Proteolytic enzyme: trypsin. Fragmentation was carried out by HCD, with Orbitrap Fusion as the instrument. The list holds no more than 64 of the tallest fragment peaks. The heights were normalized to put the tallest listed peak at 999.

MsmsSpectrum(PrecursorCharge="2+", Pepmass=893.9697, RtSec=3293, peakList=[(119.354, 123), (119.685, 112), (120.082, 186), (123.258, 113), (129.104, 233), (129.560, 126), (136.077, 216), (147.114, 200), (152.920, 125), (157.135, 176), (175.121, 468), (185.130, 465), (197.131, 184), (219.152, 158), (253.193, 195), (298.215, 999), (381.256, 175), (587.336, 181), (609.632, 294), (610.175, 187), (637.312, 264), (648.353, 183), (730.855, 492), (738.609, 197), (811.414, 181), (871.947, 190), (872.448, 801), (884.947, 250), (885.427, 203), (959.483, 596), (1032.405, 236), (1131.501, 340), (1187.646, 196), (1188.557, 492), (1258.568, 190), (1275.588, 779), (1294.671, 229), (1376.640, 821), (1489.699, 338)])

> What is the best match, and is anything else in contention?
IAILTSGGDSPGMNNAIR [very high]

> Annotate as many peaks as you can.
175.121 y1
587.336 y5
872.448 y8
959.483 y9
1188.557 y12
1275.588 y13
1376.640 y14
185.130 b2
298.215 b3
1258.568 y13-NH3
157.135 a2

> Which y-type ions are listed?
y1, y5, y8, y9, y12, y13 and y14.

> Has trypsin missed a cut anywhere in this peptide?
The peptide contains none.

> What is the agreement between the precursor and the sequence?
We calculate m/z 893.9594, so the error is +11.5 ppm.

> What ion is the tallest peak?
The peak at m/z 298.215 is b3: the first 3 residues (IAI), charge 1+.